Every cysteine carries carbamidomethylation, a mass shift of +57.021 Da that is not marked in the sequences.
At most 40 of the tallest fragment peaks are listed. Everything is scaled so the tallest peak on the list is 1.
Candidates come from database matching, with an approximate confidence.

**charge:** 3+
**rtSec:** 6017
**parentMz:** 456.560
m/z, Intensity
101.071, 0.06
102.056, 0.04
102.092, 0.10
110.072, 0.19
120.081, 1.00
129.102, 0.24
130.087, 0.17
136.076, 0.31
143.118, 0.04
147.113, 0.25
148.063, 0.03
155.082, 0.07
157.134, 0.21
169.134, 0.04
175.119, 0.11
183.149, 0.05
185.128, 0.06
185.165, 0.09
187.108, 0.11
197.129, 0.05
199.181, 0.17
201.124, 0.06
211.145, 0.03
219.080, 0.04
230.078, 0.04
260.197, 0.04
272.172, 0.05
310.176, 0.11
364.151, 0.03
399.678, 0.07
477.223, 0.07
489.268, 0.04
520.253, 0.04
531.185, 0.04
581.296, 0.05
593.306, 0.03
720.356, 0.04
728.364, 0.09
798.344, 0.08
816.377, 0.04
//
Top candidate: FPGLHDYDIYK (confidence 90%)
Calculated monoisotopic mass: 1366.6558 Da | Share of listed intensity explained: 57% | Backbone bonds with an ion: 4 of 10 | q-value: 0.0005 | Protein's organism: Caenorhabditis elegans | Precursor neutral mass: 1366.658 Da | Order taken from the database: F1-L4, D6-I9
Assignments: immonium F = 120.081 | immonium Y = 136.076 | y1+ = 147.113 | y1-H2O+ = 129.102 | immonium H = 110.072 | y1-NH3+ = 130.087 | y2+ = 310.176 | int. PG = 155.082 | y7++ = 477.223 | int. PGLHD = 520.253 | y6+ = 816.377 | int. HDYD = 531.185

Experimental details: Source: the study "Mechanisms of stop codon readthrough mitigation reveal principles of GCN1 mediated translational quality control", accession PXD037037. The study's record names Caenorhabditis elegans and Homo sapiens. The digest was prepared with trypsin. Run on Q Exactive HF, fragmented with HCD.